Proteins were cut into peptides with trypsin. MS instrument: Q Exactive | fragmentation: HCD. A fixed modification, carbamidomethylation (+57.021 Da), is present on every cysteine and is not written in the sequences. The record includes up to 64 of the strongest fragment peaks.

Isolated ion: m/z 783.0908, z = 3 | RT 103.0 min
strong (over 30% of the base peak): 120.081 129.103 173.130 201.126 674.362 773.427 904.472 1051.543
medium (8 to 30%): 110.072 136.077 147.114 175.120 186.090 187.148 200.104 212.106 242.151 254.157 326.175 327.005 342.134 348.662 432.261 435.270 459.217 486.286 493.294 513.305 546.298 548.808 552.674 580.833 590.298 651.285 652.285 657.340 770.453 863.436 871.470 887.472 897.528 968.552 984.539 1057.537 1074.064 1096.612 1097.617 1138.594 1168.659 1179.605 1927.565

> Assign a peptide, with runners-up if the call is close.
VTPSSKIVGDLAQFMVQNGLSR
Match confidence: very high
Other contenders: none found

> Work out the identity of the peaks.
175.120 y1, 432.261 y4, 546.298 y5, 674.362 y6, 773.427 y7, 904.472 y8, 1051.543 y9, 1179.605 y10, 590.298 y10^2, 1074.064 y20^2, 201.126 b2, 984.539 b10, 1097.617 b11, 1168.659 b12, 657.340 y6-NH3, 173.130 a2, 200.104 int AQ, 513.305 int PSSKI, 120.081 F immonium

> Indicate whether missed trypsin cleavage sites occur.
1, C-terminal to K6.

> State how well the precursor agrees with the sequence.
The calculated value is m/z 783.0861, and the resulting error is +6.0 ppm.

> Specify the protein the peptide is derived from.
Pyruvate carboxylase, mitochondrial (PC, P11498), residues 907 to 928.

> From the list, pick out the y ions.
y1, y4, y5, y6, y7, y8, y9, y10 and y20.